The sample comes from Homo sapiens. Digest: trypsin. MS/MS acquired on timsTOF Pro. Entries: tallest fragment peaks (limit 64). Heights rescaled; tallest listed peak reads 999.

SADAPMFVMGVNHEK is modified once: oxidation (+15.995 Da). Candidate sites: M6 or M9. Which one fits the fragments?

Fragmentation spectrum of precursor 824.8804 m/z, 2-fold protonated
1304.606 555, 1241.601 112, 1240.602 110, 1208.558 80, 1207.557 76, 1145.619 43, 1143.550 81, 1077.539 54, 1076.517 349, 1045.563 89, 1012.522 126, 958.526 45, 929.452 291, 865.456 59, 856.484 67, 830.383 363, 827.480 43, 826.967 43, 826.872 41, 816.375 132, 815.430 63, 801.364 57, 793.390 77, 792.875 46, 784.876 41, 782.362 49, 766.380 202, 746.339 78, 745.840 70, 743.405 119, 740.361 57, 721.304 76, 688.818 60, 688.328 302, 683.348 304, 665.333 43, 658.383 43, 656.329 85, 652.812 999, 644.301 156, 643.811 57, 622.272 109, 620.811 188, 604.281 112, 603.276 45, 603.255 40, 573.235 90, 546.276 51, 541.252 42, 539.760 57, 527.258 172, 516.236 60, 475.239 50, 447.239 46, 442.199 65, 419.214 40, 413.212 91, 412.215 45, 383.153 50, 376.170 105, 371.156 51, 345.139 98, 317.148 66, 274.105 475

M9 bears the modification, and the peptide is SADAPMFVM[Oxidation]GVNHEK. The ion evidence from y7+ at 830.383, y8+ at 929.452 and y9+ at 1076.517 matches a modified M9 and not a modification on M6.

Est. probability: 99%
Fragment matches:
b3+ 274.105
a4+ 317.148
b4+ 345.139
internal PMF 376.170
y3+ 413.212
b5+ 442.199
internal PMFV 475.239
y4+ 527.258
b6+ 573.235
y10++ 604.281
y11-CH4SO++ 620.811
internal PMFVM[Oxidation] 622.272
y11-H2O++ 643.811
y11-NH3++ 644.301
y11++ 652.812
y12-CH4SO++ 656.329
y6-H2O+ 665.333
y6+ 683.348
y12++ 688.328
y13++ 745.840
y13++ 13C 746.339
y7-CH4SO+ 766.380
prec-CH4SO++ 792.875
b8-H2O+ 801.364
prec-NH3++ 816.375
y7+ 830.383
y8-CH4SO+ 865.456
y8+ 929.452
y9-CH4SO+ 1012.522
y9+ 1076.517
y10+ 1207.557
y10+ 13C 1208.558
y11+ 1304.606